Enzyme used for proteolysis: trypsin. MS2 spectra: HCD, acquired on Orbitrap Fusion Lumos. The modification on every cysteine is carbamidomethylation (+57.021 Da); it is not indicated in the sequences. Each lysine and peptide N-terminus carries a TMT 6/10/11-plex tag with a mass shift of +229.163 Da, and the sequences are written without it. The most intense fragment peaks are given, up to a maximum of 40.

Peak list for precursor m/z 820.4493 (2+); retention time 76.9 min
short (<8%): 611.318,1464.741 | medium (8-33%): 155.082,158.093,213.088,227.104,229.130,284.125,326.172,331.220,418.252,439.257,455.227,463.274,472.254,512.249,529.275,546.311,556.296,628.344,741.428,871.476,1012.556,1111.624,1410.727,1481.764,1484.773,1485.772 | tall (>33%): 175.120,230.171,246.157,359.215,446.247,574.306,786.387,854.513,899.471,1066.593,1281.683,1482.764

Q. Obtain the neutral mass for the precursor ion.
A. (m/z − 1.00728) × 2 = 1638.884 Da.

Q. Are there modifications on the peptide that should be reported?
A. No modification to report.

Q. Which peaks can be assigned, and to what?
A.
175.120  y1 +R
246.157  y2 +A
472.254  y4 +PE
529.275  y5 +G
628.344  y6 +V
741.428  y7 +I
854.513  y8 +L
1066.593  y10 +PD
1281.683  y12 +SQ
359.215  b1 +E
446.247  b2 +S
574.306  b3 +Q
786.387  b5 +PD
899.471  b6 +L
1012.556  b7 +I
1111.624  b8 +V
158.093  y1-17
229.130  y2-17
455.227  y4-17
512.249  y5-17
611.318  y6-17
556.296  b3-18
331.220  a1
418.252  a2
546.311  a3
871.476  a6
155.082  internal GP
213.088  internal PD
227.104  internal PE
284.125  internal GPE
326.172  internal PDL
439.257  internal PDLI
230.171  cleaved tag

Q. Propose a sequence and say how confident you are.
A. ESQPDLIVGPEAR, 99%

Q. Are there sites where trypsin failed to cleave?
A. Zero missed sites.

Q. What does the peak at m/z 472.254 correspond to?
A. Ion y4 is the peak at m/z 472.254: the last 4 residues (PEAR), charge 1+.